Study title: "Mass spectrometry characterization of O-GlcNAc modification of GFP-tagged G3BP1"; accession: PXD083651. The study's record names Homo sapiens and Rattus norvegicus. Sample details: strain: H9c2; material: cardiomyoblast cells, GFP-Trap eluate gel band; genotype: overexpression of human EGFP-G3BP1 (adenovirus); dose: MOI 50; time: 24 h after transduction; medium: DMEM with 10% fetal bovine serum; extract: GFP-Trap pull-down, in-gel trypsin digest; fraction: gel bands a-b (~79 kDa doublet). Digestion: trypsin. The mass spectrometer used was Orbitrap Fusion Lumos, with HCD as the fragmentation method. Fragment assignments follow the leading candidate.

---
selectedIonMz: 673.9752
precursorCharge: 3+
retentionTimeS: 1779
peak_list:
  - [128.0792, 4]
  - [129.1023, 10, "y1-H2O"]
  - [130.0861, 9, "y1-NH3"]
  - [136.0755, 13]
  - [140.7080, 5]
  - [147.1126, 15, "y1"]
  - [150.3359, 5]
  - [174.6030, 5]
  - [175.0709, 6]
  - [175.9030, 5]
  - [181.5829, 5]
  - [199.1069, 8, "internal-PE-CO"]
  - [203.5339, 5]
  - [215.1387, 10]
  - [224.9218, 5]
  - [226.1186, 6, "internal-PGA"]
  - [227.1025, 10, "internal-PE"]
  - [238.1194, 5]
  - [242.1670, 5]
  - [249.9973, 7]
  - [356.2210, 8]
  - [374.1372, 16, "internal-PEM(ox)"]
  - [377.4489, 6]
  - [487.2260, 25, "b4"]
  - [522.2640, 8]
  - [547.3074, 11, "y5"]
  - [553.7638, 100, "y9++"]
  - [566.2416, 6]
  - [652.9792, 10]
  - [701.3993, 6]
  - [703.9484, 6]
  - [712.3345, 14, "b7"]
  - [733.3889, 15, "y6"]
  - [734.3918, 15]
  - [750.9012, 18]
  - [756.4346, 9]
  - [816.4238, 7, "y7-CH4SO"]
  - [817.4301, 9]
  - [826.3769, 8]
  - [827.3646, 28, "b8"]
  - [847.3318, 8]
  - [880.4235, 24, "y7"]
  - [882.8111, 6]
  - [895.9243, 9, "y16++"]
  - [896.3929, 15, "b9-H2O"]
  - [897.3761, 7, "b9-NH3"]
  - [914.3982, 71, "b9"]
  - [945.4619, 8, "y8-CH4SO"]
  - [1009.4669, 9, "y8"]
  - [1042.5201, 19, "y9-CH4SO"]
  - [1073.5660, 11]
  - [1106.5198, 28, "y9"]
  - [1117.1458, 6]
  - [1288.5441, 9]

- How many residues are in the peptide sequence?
  It contains 18 residues.

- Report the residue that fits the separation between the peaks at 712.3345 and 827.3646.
  Observed 115.0301, residue mass 115.0269, matched to asparagine (N) with deamidation.

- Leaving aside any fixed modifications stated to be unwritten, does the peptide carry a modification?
  Yes, list deamidation on N8 and oxidation on M12.

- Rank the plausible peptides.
  DNTRPGAN(deam)SPEM(ox)WSEAIK
Chance of being right: 0.95